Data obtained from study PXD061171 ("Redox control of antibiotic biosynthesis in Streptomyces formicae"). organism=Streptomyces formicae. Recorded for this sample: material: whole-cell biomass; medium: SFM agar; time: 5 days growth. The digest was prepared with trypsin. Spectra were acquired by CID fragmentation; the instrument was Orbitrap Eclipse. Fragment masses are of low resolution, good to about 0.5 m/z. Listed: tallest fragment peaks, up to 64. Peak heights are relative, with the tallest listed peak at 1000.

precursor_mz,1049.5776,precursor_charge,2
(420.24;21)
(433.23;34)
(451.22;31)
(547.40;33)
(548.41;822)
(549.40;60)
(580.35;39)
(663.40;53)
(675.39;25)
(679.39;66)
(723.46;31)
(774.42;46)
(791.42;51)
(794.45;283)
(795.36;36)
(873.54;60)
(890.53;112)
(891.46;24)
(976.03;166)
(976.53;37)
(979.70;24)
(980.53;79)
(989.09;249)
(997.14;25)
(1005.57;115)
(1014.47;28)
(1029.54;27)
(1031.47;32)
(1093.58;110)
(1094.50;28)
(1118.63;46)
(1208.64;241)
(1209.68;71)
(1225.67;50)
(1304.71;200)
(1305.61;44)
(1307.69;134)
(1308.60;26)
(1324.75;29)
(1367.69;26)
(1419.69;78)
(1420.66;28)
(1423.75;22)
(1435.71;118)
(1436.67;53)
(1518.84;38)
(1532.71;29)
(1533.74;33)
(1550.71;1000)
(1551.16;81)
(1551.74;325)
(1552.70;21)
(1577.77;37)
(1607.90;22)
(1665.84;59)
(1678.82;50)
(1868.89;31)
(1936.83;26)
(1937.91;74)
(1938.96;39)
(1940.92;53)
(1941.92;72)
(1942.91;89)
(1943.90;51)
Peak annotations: [(451.22, "y1"), (548.41, "y2"), (663.40, "y3"), (791.42, "y4"), (890.53, "y5"), (1005.57, "y6"), (1118.63, "y7"), (1304.71, "y8"), (1419.69, "y9"), (1518.84, "y10"), (1665.84, "y11"), (433.23, "b1"), (580.35, "b2"), (679.39, "b3"), (794.45, "b4"), (980.53, "b5"), (1093.58, "b6"), (1208.64, "b7"), (1307.69, "b8"), (1435.71, "b9"), (1550.71, "b10"), (774.42, "y4-NH3"), (873.54, "y5-NH3"), (1532.71, "b10-H2O"), (1533.74, "b10-NH3"), (549.40, "y2 isotope"), (795.36, "b4 isotope"), (891.46, "y5 isotope"), (1094.50, "b6 isotope"), (1209.68, "b7 isotope"), (1305.61, "y8 isotope"), (1308.60, "b8 isotope"), (1420.66, "y9 isotope"), (1436.67, "b9 isotope")]
Assignment: [+304.2071]-QFVDWLDVQDPK[+304.2071]
Probability: 99%
Molecular formula: C85[13C]14H150N18[15N]4O27
Calculated monoisotopic mass: 2097.1392 Da
Bond coverage: 11 of 11
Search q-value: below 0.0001
Measured neutral mass: 2097.141 Da